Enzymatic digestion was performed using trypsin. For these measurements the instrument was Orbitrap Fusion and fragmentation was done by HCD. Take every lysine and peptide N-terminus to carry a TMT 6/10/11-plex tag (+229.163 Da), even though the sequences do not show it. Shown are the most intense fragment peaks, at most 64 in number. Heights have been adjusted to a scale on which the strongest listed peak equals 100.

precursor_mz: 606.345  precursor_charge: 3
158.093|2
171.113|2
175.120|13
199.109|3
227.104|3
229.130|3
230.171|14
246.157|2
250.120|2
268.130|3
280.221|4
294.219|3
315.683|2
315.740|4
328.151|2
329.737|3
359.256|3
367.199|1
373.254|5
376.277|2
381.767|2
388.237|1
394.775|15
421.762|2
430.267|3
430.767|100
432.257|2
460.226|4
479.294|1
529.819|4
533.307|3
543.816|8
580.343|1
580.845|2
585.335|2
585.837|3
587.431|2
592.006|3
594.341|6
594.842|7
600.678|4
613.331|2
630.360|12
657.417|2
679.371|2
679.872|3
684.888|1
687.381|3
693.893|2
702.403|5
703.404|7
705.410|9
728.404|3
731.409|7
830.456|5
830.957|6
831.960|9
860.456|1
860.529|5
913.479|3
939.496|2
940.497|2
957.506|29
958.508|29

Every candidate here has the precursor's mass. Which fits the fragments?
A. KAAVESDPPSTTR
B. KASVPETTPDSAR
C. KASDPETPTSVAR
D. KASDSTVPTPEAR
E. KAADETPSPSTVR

It is C, KASDPETPTSVAR. b and y ions that find a matching peak: 5 for A, 6 for B, 18 for C, 9 for D and 4 for E.

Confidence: 0.99
Identified fragments: 430.767 [b(4)^2+] | 958.508 [y(9) iso1] | 957.506 [y(9)] | 230.171 [intact tag] | 175.120 [y(1)] | 630.360 [y(6)] | 543.816 [b(6)^2+] | 731.409 [y(7)] | 594.842 [b(7)^2+ iso1] | 594.341 [b(7)^2+] | 860.529 [b(4)] | 373.254 [b(3)^2+] | 294.219 [b(1)^2+] | 199.109 [int TP] | 585.837 [b(7)-H2O^2+ iso1] | 229.130 [y(2)-NH3] | 533.307 [y(5)] | 227.104 [int PE] | 329.737 [b(2)^2+] | 158.093 [y(1)-NH3] | 585.335 [b(7)-H2O^2+] | 328.151 [int PET] | 421.762 [b(4)-H2O^2+] | 432.257 [y(4)] | 246.157 [y(2)] | 613.331 [y(6)-NH3] | 940.497 [y(9)-H2O iso1] | 171.113 [int VA] | 315.683 [y(6)^2+] | 587.431 [b(1)] | 939.496 [y(9)-H2O] | 860.456 [y(8)] | 479.294 [b(5)^2+]